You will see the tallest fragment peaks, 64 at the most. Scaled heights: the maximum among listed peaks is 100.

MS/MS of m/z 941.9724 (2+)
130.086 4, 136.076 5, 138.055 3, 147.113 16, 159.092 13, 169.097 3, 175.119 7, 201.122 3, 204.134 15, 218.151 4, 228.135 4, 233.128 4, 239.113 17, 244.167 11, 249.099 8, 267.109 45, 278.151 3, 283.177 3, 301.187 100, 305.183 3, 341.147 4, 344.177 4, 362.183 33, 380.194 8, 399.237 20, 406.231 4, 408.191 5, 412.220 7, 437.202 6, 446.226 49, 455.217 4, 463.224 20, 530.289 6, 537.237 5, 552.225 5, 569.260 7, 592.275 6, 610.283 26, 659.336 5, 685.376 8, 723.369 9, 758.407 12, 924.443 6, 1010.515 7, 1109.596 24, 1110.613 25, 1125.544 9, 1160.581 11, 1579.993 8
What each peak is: y1+ = 147.11, y2+ = 204.13, y3+ = 301.19, y5+ = 530.29, y6+ = 659.34, y7+ = 758.41, y11+ = 1160.58, b2+ = 267.11, b3+ = 380.19, b5+ = 610.28, b6+ = 723.37, b9+ = 1010.52, b10+ = 1125.54, y1-NH3+ = 130.09, y3-H2O+ = 283.18, y4-NH3+ = 412.22, b2-H2O+ = 249.10, b3-H2O+ = 362.18, b5-H2O+ = 592.28, a2+ = 239.11, int. IS = 201.12
Matches:
  HELTEISTVDVETQPGK | almost certain, 99%
Modifications: none; Formula: C80H131N21O31; Calculated mass: 1881.9320 Da; Precursor mass error: -0.9 ppm; Explained intensity: 57%; Backbone bonds with an ion: 11 of 16; Order not shown by the fragments: H1-E2, T4-E5, S7-V9, T13-Q14

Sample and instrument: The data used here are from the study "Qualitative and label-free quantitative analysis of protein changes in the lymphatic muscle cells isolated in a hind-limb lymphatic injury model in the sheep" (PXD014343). Sample origin: Ovis aries. Primary lymphatic muscle cells (passages 5-7) lysed in 8 M urea/2% SDS/ammonium bicarbonate, sonicated, reduced, alkylated, trypsin digested; label-free LC-MS/MS on Q Exactive Plus (spectral counting and MS1 area). Recorded for this sample: material: primary lymphatic muscle cells (cultured); medium: DMEM high glucose with 10% fetal bovine serum; pooling: cells pooled from three sheep by leg of origin. Digestion protease: trypsin.